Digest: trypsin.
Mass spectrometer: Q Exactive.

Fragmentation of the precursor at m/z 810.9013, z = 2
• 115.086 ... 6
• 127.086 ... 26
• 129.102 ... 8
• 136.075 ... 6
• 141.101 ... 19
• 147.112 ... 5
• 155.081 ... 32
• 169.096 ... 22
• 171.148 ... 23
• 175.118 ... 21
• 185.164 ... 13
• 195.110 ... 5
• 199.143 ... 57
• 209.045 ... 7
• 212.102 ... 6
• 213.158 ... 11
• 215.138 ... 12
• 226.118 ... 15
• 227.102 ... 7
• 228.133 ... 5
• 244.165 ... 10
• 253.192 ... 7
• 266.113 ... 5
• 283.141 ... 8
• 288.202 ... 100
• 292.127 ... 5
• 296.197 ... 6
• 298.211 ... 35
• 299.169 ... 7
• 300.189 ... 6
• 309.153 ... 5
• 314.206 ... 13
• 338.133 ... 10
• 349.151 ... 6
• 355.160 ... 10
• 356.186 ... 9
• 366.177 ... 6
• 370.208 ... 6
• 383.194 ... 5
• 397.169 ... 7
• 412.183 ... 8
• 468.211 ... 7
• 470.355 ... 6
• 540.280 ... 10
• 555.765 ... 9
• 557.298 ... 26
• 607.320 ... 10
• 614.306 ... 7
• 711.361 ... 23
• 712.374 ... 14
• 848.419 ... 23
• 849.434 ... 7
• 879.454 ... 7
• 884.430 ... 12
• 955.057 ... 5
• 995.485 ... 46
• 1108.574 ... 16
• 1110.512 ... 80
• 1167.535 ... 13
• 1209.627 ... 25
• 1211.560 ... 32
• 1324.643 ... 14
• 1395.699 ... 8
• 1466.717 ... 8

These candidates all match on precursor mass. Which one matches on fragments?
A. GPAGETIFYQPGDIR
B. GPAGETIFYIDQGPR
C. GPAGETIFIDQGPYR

GPAGETIFYQPGDIR, listed as A.

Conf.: 99%
Matched peaks:
y1: 175.118
y2: 288.202
y5: 557.298
y7: 848.419
y8: 995.485
y9: 1108.574
y10: 1209.627
y12: 1395.699
y13: 1466.717
b2: 155.081
b3: 226.118
b4: 283.141
b5: 412.183
y5-NH3: 540.280
a2: 127.086
int. PAGE: 355.160
int. PGDI: 383.194
Imm-Y: 136.075
Probably co-isolated: VVVITPEYNPTAYR (2+, m/z 811.43): b2 199.143, b3 298.211, y5 607.320, y9 1110.512, y10 1211.560, y11 1324.643